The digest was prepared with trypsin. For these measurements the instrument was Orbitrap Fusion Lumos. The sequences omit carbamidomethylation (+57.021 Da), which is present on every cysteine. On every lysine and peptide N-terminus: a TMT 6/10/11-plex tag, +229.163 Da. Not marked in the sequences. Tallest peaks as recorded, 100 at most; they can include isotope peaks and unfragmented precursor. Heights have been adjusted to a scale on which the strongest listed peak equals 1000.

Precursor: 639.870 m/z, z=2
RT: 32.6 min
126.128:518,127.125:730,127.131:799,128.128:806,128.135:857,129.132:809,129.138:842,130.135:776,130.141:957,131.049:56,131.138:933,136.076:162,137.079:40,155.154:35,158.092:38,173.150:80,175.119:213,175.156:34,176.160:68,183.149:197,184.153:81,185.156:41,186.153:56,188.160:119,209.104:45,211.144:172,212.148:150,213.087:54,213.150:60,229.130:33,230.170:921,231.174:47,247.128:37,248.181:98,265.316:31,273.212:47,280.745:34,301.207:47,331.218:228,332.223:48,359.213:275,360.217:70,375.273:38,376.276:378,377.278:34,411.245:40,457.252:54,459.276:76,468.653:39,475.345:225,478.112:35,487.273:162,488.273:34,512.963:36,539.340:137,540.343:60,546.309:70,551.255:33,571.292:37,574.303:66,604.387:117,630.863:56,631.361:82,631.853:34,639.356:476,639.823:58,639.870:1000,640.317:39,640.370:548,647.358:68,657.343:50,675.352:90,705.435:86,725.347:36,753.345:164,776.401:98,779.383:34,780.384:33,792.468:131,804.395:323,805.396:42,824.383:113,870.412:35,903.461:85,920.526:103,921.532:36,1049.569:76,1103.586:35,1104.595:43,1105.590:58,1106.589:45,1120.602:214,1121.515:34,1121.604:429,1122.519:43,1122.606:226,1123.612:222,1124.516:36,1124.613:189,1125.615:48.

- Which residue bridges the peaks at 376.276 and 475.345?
  The peaks are 99.069 apart, matching valine (V) with residue mass 99.068.

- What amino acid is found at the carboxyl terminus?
  Lysine, symbol K.

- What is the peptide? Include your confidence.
  EQSTEVK, 0.99

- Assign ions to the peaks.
  376.28: y1
475.35: y2
604.39: y3
705.44: y4
792.47: y5
920.53: y6
359.21: b1
487.27: b2
574.30: b3
675.35: b4
804.40: b5
903.46: b6
657.34: b4-H2O
331.22: a1
459.28: a2
546.31: a3
647.36: a4
776.40: a5
630.86: parent-H2O^2+
631.36: parent-NH3^2+
639.87: parent^2+
230.17: intact tag
126.13: reporter
127.13: reporter
127.13: reporter
128.13: reporter
128.14: reporter
129.13: reporter
129.14: reporter
130.14: reporter
130.14: reporter
131.14: reporter
231.17: intact tag isotope
332.22: a1 isotope
360.22: b1 isotope
377.28: y1 isotope
488.27: b2 isotope
640.37: parent^2+ isotope
805.40: b5 isotope
921.53: y6 isotope

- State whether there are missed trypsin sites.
  Missed sites: 0.

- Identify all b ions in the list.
  b1, b2, b3, b4, b5 and b6.

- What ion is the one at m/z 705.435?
  That's y4 at m/z 705.435, in other words the last 4 residues (TEVK), charge 1+.